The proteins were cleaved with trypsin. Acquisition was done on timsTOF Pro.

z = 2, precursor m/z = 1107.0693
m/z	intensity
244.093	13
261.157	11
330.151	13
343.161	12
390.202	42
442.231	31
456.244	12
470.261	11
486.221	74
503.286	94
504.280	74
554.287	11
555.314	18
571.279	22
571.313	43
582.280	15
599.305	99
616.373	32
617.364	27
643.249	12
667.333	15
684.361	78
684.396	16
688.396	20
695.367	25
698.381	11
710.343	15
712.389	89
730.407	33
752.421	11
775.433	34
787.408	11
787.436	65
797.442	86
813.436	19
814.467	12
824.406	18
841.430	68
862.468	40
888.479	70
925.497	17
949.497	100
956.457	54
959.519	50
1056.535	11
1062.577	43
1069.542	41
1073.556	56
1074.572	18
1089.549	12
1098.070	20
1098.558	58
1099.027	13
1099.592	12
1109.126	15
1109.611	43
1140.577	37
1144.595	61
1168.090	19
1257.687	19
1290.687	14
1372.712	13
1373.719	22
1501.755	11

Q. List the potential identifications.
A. LEDQLLEDLANATGNILENK
How sure: 99%

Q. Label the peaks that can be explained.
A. 244.093: internal-DQ, 261.157: y(2), 390.202: y(3), 470.261: internal-DQLL, 486.221: b(4), 503.286: y(4), 571.313: a(5), 582.280: b(5)-NH3, 599.305: b(5), 616.373: y(5), 684.396: a(6), 695.367: b(6)-NH3, 712.389: b(6), 730.407: y(6), 787.436: y(7), 813.436: a(7), 824.406: b(7)-NH3, 841.430: b(7), 888.479: y(8), 956.457: b(8), 959.519: y(9), 1056.535: y(10)-NH3, 1069.542: b(9), 1073.556: y(10), 1098.070: precursor-H2O 2+, 1098.558: precursor-NH3 2+, 1140.577: b(10), 1144.595: y(11), 1257.687: y(12), 1372.712: y(13), 1501.755: y(14)